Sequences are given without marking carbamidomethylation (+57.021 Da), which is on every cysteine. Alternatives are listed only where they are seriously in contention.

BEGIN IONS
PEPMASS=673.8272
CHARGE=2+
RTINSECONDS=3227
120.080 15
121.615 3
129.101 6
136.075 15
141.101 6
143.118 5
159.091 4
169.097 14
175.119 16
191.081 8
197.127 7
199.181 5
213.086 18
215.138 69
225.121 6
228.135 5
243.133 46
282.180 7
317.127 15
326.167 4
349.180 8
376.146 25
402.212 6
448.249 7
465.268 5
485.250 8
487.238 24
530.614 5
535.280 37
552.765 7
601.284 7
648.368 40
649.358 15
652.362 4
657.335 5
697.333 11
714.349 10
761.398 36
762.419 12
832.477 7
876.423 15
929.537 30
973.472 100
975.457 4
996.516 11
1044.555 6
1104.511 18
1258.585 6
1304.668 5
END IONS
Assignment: EIMPDLYFYR
Est. probability: 99%
Chemical formula: C64H91N13O17S | Intensity explained: 53% | Cleavages seen: 6 of 9 | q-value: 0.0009 | Protein's organism: Caenorhabditis elegans | Measured neutral mass: 1345.640 Da | Residues whose order the peaks leave open: E1-I2, L6-Y7, F8-Y9
Fragment assignments:
m/z 175.119: y(1)
m/z 485.250: y(3)
m/z 761.398: y(5)
m/z 876.423: y(6)
m/z 973.472: y(7)
m/z 487.238: y(7) 2+
m/z 1104.511: y(8)
m/z 552.765: y(8) 2+
m/z 243.133: b(2)
m/z 225.121: b(2)-H2O
m/z 215.138: a(2)
m/z 213.086: int. PD
m/z 326.167: int. PDL
m/z 120.080: imm. F
m/z 136.075: imm. Y

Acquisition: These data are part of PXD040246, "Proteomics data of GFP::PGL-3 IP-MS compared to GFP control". The sample originates from Caenorhabditis elegans. Conditions of this sample: material: embryos; treatment: heat stress (26 °C); extract: GFP-Trap immunoprecipitation. Enzyme: trypsin. Fragment spectra were generated by HCD and measured on Orbitrap Exploris 480.